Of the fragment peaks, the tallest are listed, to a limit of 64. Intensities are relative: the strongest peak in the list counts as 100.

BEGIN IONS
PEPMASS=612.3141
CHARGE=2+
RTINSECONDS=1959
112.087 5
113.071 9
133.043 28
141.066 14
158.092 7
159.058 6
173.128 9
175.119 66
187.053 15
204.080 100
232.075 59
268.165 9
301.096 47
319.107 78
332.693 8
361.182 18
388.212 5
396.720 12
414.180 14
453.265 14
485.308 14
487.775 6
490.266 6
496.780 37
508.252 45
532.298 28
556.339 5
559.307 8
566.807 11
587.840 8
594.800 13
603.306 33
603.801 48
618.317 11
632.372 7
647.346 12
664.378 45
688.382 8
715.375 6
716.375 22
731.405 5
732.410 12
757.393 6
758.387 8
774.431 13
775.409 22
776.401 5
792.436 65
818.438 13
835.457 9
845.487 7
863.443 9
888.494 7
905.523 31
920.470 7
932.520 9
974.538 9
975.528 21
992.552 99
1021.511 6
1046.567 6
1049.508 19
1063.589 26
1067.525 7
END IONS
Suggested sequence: C(cam)ASIQK(me2)FGER, uncertain; alternatively C(cam)ASLQK(me2)FGER, uncertain
The I/L forms fit the peaks equally well.
Peak annotations (top candidate): {"204.080": "a2", "992.552": "y8", "319.107": "b3", "175.119": "y1", "792.436": "y6", "232.075": "b2", "603.801": "prec-NH3^2+", "301.096": "b3-H2O", "664.378": "y5", "508.252": "y4", "496.780": "y8^2+", "603.306": "prec-H2O^2+", "905.523": "y7", "133.043": "a1", "532.298": "y9^2+", "1063.589": "y9", "775.409": "y6-NH3", "716.375": "b6", "975.528": "y8-NH3", "1049.508": "b9", "361.182": "y3", "414.180": "b4-H2O", "485.308": "internal SIQK(me2)", "453.265": "y7^2+", "774.431": "y6-H2O", "396.720": "y6^2+", "647.346": "y5-NH3", "974.538": "y8-H2O", "863.443": "b7", "688.382": "a6", "332.693": "y5^2+", "158.092": "y1-NH3", "888.494": "y7-NH3", "920.470": "b8", "1021.511": "a9", "1046.567": "y9-NH3", "487.775": "y8-H2O^2+", "490.266": "internal K(me2)FGE", "112.087": "immonium R-NH3", "388.212": "y6-NH3^2+"}

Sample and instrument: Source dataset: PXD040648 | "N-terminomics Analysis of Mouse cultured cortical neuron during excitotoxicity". The specimen is from Mus musculus. RIPA lysates, acetone precipitation, reduction/alkylation, light/heavy formaldehyde dimethylation, 1:1 mixing, trypsin digestion, polyglycerol-aldehyde negative selection of N-terminal peptides (TAILS), SDB-RPS desalting, fractionation, LC-MS/MS on LTQ-Orbitrap. The sample: strain: C57BL/6; material: primary cortical neurons (embryonic, 7 days in vitro); medium: neurobasal medium with B27; extract: N-terminal peptide enrichment (TAILS); fraction: fraction 2. Proteolytic enzyme: trypsin. Spectra were acquired by HCD fragmentation; the instrument was LTQ Orbitrap.